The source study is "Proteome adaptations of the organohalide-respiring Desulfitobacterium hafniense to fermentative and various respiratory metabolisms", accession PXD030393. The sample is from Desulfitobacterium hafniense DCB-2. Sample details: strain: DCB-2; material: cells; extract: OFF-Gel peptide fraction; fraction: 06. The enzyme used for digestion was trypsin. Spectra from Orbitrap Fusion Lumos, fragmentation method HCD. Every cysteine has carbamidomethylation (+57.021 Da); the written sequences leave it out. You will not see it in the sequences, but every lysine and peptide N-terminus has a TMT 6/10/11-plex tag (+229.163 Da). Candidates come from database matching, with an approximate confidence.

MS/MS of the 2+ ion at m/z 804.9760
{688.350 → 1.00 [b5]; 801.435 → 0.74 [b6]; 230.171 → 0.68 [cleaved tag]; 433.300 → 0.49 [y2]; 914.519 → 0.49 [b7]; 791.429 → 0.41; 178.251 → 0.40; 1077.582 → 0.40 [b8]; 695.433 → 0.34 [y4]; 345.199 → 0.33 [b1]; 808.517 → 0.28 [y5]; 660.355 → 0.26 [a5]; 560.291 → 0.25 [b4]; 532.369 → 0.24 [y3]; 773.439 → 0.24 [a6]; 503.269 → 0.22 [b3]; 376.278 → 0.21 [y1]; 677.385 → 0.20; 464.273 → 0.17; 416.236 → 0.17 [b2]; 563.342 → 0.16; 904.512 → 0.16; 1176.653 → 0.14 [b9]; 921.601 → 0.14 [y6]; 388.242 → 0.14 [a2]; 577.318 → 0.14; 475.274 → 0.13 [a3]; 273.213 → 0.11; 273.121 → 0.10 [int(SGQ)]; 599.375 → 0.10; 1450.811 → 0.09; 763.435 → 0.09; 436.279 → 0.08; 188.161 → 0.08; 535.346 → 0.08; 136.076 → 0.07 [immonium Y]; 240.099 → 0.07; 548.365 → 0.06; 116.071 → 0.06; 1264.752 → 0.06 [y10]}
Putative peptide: DASGQIIYVGK (confidence 99%)
Modifications: only the fixed ones; Monoisotopic mass: 1607.9289 Da; Error: +5.3 ppm; Intensity explained: 74%; Cleavages seen: 10 of 10; From protein: UvrABC system protein C (uvrC, Q24WC0); Location: 38-48; Organism: Desulfitobacterium hafniense; Order not fixed by the main ion series: none